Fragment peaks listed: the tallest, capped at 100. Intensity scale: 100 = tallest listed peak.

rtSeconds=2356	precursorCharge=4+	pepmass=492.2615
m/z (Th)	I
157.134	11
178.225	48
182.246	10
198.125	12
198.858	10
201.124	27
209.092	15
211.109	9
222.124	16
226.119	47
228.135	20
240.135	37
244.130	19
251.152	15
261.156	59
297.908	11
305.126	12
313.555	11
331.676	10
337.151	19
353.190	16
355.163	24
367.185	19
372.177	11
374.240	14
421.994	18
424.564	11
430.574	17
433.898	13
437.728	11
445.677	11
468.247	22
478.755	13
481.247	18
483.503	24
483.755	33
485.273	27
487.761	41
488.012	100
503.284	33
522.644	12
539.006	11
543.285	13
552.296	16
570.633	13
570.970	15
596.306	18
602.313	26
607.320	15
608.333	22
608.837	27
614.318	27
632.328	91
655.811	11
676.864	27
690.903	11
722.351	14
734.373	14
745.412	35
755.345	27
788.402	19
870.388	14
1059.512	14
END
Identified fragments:
y2 +NK 261.156
y3 +I 374.240
y4 +E 503.284
y5 +E 632.328
y6 +I 745.412
y10²⁺ 608.333
y11²⁺ +H 676.864
b5 614.318
y2-NH3 244.130
y4-H2O 485.273
y9-NH3²⁺ 543.285
b2-H2O 240.135
b3-H2O 355.163
b4-H2O 468.247
b5-H2O 596.306
b6-H2O²⁺ 367.185
b8-H2O²⁺ 481.247
b10-H2O²⁺ 602.313
p-H2O⁴⁺ 487.761
p-NH3⁴⁺ 488.012
internal IN 228.135
internal HL 251.152
internal IEE 372.177
y10²⁺+i 608.837
Candidates:
- EKDLQHLDNKIEEINK: 99%
Calculated monoisotopic mass: 1965.0167 Da
Mass error: +0.1 ppm
Protein's organism: Plasmodium berghei
Residues the ladder does not order: E1-Q5, L7-K10, N15-K16

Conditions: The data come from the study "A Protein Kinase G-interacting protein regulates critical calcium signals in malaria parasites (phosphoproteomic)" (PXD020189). The origin of the sample is Plasmodium berghei ANKA. Sample details: strain: ANKA. Proteins were cut into peptides with trypsin. The experiment used Orbitrap Fusion Lumos as its mass spectrometer.